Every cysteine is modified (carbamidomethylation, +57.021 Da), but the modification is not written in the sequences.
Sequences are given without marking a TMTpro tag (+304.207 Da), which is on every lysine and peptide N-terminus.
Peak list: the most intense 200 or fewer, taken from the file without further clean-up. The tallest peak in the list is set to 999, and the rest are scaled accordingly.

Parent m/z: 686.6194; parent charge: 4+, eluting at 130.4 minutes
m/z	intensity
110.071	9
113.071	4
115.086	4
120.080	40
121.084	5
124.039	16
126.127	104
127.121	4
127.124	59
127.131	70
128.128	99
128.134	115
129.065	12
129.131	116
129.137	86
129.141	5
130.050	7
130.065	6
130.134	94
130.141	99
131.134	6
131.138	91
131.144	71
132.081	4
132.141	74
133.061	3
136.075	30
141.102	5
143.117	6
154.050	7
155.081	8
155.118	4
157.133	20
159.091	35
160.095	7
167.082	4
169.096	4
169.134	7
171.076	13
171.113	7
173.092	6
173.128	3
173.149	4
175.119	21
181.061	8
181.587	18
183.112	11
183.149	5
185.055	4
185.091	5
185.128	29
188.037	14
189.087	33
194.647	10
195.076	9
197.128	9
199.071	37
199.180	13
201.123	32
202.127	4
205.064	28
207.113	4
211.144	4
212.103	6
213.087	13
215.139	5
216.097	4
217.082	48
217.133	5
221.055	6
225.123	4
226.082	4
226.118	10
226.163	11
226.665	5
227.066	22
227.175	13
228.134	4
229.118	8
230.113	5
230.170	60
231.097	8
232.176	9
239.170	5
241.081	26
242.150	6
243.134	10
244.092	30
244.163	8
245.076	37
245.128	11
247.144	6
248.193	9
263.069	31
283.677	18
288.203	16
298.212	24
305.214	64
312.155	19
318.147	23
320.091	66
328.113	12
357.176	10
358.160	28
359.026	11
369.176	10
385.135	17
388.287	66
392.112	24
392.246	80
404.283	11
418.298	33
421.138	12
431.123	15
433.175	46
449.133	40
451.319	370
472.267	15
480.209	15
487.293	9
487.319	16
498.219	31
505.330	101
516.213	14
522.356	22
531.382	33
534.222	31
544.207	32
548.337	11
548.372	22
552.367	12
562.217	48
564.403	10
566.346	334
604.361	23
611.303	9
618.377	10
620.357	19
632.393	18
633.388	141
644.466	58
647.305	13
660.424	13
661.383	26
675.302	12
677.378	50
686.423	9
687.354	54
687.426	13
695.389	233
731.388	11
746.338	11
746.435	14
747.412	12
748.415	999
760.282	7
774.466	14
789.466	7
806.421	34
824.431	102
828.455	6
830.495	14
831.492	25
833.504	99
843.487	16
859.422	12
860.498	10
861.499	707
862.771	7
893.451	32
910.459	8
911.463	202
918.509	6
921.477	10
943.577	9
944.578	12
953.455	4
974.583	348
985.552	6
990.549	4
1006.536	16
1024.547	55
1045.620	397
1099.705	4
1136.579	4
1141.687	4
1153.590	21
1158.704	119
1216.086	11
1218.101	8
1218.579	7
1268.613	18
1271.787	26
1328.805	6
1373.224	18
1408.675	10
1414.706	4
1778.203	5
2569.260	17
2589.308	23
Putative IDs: {"SLQDIIAILGM[Oxidation]DELSEEDK": 0.99}
Elemental formula: C106[13C]14H201N23[15N]4O42S; Monoisotopic mass: 2742.4494 Da; Mass error: -0.3 ppm; Bond coverage: 18 of 18; Protein match: ATP synthase F(1) complex catalytic subunit beta, mitochondrial (Atp5f1b, P56480); Residues: 433-451; Precursor neutral mass: 2742.448 Da; Stretches of unproven order: none
Peak annotations: 126.127: tag reporter; 127.121: tag reporter; 127.124: tag reporter; 127.131: tag reporter; 128.128: tag reporter; 128.134: tag reporter; 129.131: tag reporter; 129.137: tag reporter; 129.141: tag reporter; 130.134: tag reporter; 130.141: tag reporter; 131.134: tag reporter; 131.138: tag reporter; 131.144: tag reporter; 132.141: tag reporter; 143.117: LG-CO internal; 157.133: IA-CO internal; 171.113: LG internal; 173.128: LS-CO internal; 183.112: LS-H2O internal; 185.128: IA internal; 189.087: SE-CO internal; 199.071: SE-H2O internal; 199.180: II-CO internal; 201.123: LS internal; 202.127: LS internal iso1; 205.064: GM[Oxidation] internal; 215.139: EL-CO internal; 216.097: QD-CO internal; 217.082: SE internal; 225.123: EL-H2O internal; 226.163: y1²⁺; 226.665: y1²⁺ iso1; 227.066: DE-H2O internal; 227.175: II internal; 229.118: DI internal; 242.150: LQ internal; 243.134: EL internal; 244.092: QD internal; 245.076: DE internal; 263.069: M[Oxidation]D internal; 283.677: y2²⁺; 298.212: IIA internal; 305.214: whole tag; 318.147: LGM[Oxidation] internal; 320.091: GM[Oxidation]D internal; 357.176: LQD internal; 358.160: DEL internal; 392.112: M[Oxidation]DE internal; 392.246: b1; 433.175: LGM[Oxidation]D internal; 449.133: GM[Oxidation]DE internal; 451.319: y1; 487.319: b2-H2O; 505.330: b2; 548.337: y2-H2O; 566.346: y2; 633.388: b3; 677.378: y3-H2O; 695.389: y3; 731.388: b4-NH3; 748.415: b4; 806.421: y4-H2O; 824.431: y4; 833.504: a5; 843.487: b5-H2O; 861.499: b5; 893.451: y5-H2O; 911.463: y5; 974.583: b6; 1006.536: y6-H2O; 1024.547: y6; 1045.620: b7; 1141.687: b8-NH3; 1153.590: y7; 1158.704: b8; 1268.613: y8; 1271.787: b9; 1328.805: b10; 1408.675: y10-CH4SO

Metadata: Taxon: Mus musculus. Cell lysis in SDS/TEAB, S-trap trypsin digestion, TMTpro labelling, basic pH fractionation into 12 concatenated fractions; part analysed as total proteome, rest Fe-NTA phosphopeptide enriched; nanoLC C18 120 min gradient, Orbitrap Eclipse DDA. Sample conditions: material: chondrocytes; extract: total protein (unenriched); fraction: 08. Enzyme used for proteolysis: trypsin.